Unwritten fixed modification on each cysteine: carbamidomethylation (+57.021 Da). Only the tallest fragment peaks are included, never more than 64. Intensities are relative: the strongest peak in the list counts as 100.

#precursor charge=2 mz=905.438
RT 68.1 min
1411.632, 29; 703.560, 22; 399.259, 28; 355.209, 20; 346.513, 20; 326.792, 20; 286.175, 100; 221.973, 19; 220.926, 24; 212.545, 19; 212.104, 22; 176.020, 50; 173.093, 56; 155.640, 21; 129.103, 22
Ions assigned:
mz,ion
355.21,y3 +HAK
1411.63,y13
173.09,b2 +TA
286.18,b3 +L
399.26,b4 +I
129.10,y1-H2O
Peptide call: TALILDCMHAGGNTHAK
Posterior probability: 90%
Modified residues: only the fixed ones; Formula: C75H124N24O24S2; Calculated monoisotopic mass: 1808.8662 Da; Explained intensity: 54%; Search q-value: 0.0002; Taxon: Leishmania tarentolae

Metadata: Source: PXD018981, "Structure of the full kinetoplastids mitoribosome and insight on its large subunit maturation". Species listed for the study: Leishmania tarentolae and Trypanosoma cruzi cruzi. Digested with trypsin. The instrument was Q Exactive, and the fragmentation method was HCD.